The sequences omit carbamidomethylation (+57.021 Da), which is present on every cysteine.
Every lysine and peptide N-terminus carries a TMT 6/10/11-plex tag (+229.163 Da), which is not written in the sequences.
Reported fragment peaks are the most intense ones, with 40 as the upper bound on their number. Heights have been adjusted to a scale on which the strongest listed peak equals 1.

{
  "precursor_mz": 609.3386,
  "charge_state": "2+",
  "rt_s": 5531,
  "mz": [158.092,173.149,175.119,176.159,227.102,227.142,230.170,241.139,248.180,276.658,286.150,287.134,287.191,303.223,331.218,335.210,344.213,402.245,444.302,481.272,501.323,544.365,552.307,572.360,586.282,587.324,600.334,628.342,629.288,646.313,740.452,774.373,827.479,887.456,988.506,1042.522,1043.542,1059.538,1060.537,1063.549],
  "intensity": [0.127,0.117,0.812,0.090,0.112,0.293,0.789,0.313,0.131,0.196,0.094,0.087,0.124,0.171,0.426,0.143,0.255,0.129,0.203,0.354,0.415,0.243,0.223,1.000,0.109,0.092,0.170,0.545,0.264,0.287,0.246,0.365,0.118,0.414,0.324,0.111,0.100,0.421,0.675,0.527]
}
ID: TLGAPASSER
ID confidence: very strong, 99%
Lower-ranked matches: n/a
Monoisotopic mass: 1216.6615 Da
Cleavages seen: 7 of 9
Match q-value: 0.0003
From protein: RNA polymerase II subunit A C-terminal domain phosphatase (CTDP1, Q9Y5B0)
Taxon: Homo sapiens
Residues the ladder does not order: P5-A6, S8-E9
Annotation:
- y1-NH3, 158.092
- y1, 175.119
- intact tag, 230.170
- y2-H2O, 286.150
- y2-NH3, 287.134
- a1, 303.223
- b1, 331.218
- b2, 444.302
- b3, 501.323
- a4, 544.365
- b4, 572.360
- p-H2O++, 600.334
- y6-NH3, 629.288
- y6, 646.313
- b6, 740.452
- y8, 774.373
- b7, 827.479
- y9, 887.456

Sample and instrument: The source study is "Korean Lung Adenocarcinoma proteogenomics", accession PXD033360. The biological material was derived from Homo sapiens. Sample details: material: lung tissue; clinical group: never-smoker lung adenocarcinoma without EGFR or ALK alteration; extract: tryptic peptides, high-pH reversed-phase fraction, global proteome; fraction: 12. Protein digestion was performed with trypsin. Instrument = Q Exactive; fragmentation = HCD.